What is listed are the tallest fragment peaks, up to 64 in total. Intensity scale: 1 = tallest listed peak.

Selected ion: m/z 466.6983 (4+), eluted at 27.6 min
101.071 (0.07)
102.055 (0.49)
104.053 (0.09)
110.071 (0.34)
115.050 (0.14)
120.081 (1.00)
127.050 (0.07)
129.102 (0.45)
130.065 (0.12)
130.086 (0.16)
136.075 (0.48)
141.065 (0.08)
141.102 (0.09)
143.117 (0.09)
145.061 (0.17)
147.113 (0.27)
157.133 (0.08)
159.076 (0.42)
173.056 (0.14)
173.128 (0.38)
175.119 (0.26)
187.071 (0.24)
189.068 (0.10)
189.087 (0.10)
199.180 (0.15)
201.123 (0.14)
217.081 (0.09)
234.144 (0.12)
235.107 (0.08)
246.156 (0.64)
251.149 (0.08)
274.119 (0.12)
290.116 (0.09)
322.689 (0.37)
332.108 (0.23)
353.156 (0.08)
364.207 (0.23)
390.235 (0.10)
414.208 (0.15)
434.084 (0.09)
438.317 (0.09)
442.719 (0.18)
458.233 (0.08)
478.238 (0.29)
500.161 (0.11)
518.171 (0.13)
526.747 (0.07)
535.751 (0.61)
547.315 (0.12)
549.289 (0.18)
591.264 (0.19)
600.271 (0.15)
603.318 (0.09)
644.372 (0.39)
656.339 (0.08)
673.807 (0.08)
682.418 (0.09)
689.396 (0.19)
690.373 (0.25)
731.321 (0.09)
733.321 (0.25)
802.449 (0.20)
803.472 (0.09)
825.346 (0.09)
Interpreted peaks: y1 175.119, y2 246.156, y4 603.318, y6(2+) 414.208, y7(2+) 442.719, y8(2+) 478.238, y9(2+) 535.751, y10(2+) 600.271, y11(2+) 673.807, y12(2+) 731.321, b2 187.071, b5 518.171, y9-18(2+) 526.747, y10-18(2+) 591.264, b5-18 500.161, a2 159.076, internal TDD 332.108, internal AGHS 353.156, imm(E) 102.055, imm(H) 110.071, imm(F) 120.081
Candidates:
- DATDDFEDAGHSK(+114.04)DAR (high)
PTMs: a diglycine remnant of ubiquitin on K13; Calculated monoisotopic mass: 1862.7667 Da; Precursor error: -1.4 ppm; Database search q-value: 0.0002; Precursor neutral mass: 1862.764 Da

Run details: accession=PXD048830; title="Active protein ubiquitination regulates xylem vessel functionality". Biological source: Arabidopsis thaliana. Arabidopsis seedlings carrying inducible VND7-VP16-GR, vector control, and seiv6 or seiv9 suppressor mutants were treated with dexamethasone or DMSO for 6 h. Ubiquitinated peptides were enriched and profiled to see how VND7 induction changes ubiquitination and how seiv mutations disturb it. Experimental condition: material: seedling; treatment: dexamethasone (DEX); dose: 10 uM; time: 6 h; medium: Murashige and Skoog medium; extract: ubiquitin remnant (K-ε-GG) peptide immunoprecipitation. Proteolysis: trypsin. Acquired on Q Exactive Plus with HCD.